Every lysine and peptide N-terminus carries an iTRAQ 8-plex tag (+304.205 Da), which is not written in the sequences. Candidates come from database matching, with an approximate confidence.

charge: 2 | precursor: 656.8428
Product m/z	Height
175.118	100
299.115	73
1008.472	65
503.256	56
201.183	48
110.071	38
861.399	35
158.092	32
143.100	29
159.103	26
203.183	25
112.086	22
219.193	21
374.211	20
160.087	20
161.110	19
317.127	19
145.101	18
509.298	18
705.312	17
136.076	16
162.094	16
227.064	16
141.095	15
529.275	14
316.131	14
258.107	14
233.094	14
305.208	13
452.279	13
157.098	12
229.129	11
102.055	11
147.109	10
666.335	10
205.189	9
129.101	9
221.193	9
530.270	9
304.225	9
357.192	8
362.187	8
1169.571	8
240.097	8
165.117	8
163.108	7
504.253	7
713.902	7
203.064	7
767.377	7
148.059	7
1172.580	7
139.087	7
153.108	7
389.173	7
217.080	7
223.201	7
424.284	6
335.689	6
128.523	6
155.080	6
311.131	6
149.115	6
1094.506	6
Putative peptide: FGVSDEQAR
P(correct): 99%
PTMs: only the fixed ones | Calculated mass: 1311.6726 Da | Backbone bonds with an ion: 6 of 8 | Taxon: Phaeodactylum tricornutum | Neutral mass: 1311.671 Da
Interpreted peaks: 102.055 Imm-E, 112.086 Imm-R-NH3, 158.092 y1-NH3, 175.118 y1, 229.129 y2-NH3, 305.208 tag ion, 357.192 y3-NH3, 374.211 y3, 424.284 a1, 452.279 b1, 503.256 y4, 509.298 b2, 705.312 y6, 861.399 y8

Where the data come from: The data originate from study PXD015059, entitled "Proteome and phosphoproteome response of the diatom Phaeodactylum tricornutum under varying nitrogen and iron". Derived from Phaeodactylum tricornutum. Experimental condition: material: cells. The protein sample was treated with trypsin for digestion. Analysis was carried out on LTQ Orbitrap Velos.